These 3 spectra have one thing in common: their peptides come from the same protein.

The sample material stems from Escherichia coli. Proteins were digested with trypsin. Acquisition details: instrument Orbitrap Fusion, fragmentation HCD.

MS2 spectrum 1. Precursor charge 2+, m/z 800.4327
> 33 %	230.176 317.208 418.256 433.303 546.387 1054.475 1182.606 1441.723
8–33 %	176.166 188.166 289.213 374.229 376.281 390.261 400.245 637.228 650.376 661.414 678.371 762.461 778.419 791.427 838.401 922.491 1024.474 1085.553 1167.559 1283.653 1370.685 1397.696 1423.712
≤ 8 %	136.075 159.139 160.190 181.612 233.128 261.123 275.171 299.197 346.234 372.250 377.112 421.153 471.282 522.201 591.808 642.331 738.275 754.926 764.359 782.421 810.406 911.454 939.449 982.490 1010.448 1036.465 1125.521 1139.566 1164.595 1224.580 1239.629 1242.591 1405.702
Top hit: (tmt)-STPYC(cam)TDIGK(tmt) (confidence 0.99)
Fragment matches:
y1	376.281
y2	433.303
y3	546.387
y4	661.414
y5	762.461
y6	922.491
y7	1085.553
y8	1182.606
y8++	591.808
y9	1283.653
y9++	642.331
b1	317.208
b2	418.256
b4	678.371
b5	838.401
b6	939.449
b7	1054.475
b8	1167.559
b9	1224.580
y8-H2O	1164.595
b2-H2O	400.245
b7-H2O	1036.465
a1	289.213
a2	390.261
a4	650.376
a5	810.406
a6	911.454
a8	1139.566
precursor-H2O++	791.427
internal PY-CO	233.128
internal PY	261.123
internal C(cam)TD	377.112
internal PYC(cam)	421.153
internal TPYC(cam)	522.201
internal PYC(cam)TD	637.228
imm Y	136.075

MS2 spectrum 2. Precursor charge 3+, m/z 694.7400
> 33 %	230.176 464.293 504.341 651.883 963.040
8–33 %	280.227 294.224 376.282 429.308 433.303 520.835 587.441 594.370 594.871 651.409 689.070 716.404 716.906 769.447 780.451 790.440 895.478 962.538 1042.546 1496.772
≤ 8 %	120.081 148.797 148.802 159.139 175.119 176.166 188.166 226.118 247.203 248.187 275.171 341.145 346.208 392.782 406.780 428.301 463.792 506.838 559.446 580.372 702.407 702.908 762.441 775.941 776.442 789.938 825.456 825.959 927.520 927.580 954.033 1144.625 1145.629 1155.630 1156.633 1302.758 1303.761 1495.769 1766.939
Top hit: (tmt)-K(tmt)PQDLFDEFAGK(tmt) (confidence 0.99)
Fragment matches:
y1	376.282
y2	433.303
y3	504.341
y4	651.409
y5	780.451
y6	895.478
y7	1042.546
y8	1155.630
y11	1495.769
b1	587.441
b1++	294.224
b3++	406.780
b4	927.580
b4++	464.293
b5++	520.835
b6++	594.370
b7	1302.758
b7++	651.883
b8++	716.404
b9++	789.938
b10++	825.456
y5-H2O	762.441
a1	559.446
precursor-NH3+++	689.070
imm F	120.081
b6++ isotope	594.871
b8++ isotope	716.906
b10++ isotope	825.959
y8 isotope	1156.633
b7 isotope	1303.761
y11 isotope	1496.772

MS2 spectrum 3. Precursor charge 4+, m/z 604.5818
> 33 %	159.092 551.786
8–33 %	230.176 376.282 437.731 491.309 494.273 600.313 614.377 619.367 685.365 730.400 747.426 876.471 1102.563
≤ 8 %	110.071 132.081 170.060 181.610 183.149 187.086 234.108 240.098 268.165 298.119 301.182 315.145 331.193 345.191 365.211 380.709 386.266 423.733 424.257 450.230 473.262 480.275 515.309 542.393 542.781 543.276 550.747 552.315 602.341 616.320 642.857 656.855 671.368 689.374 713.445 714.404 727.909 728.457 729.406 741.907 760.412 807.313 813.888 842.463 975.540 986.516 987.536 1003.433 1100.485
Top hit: (tmt)-GHQHANLDPLGLWQQDK(tmt) (confidence 0.99)
Fragment matches:
y1	376.282
y2	491.309
y3	619.367
y4	747.426
b2	424.257
b3	552.315
b4	689.374
b4++	345.191
b5	760.412
b5++	380.709
b6++	437.731
b7	987.536
b7++	494.273
b8	1102.563
b8++	551.786
b9++	600.313
b10++	656.855
b11++	685.365
b12++	741.907
y3-NH3	602.341
y3-H2O++	301.182
y4-H2O	729.406
y4-NH3	730.400
y4-H2O++	365.211
b4-H2O	671.368
b8-H2O++	542.781
b8-NH3++	543.276
internal PLG	268.165
internal WQ	315.145
imm H	110.071
imm W	159.092

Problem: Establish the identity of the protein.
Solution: 2-oxoglutarate dehydrogenase E1 component (sucA, P0AFG5).

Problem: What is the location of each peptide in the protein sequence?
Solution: GHQHANLDPLGLWQQDK (103-119), KPQDLFDEFAGK (274-285), STPYCTDIGK (404-413).

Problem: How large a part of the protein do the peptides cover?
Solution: Covered residues: 39/933 (4%).